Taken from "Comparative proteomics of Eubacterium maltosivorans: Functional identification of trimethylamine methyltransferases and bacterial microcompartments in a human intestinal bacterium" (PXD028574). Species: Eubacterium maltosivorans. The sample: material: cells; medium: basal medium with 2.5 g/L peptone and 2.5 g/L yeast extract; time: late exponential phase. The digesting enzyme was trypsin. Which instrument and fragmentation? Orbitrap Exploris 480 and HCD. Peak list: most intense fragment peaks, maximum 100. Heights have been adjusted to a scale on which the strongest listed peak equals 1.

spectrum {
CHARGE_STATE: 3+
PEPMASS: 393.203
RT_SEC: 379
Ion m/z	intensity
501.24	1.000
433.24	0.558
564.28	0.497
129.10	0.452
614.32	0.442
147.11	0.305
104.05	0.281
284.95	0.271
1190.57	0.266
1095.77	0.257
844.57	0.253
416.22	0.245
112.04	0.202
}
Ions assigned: b4 = 501.24, y4 = 433.24, y5 = 564.28, y1-H2O = 129.10, b5 = 614.32, y1 = 147.11, imm(M) = 104.05
Best candidate: TRENIMNTAK (0.90)
Formula: C47H84N16O17S
Share of listed intensity explained: 70%
Backbone bonds with an ion: 4 of 9
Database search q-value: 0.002
Protein: TetR/AcrR family transcriptional regulator (CPZ25_006090, A0A4P9C8E3)
Residues: 12-21
Species: Eubacterium maltosivorans
Observed mass: 1176.587 Da
Order taken from the database: T1-N4, N7-A9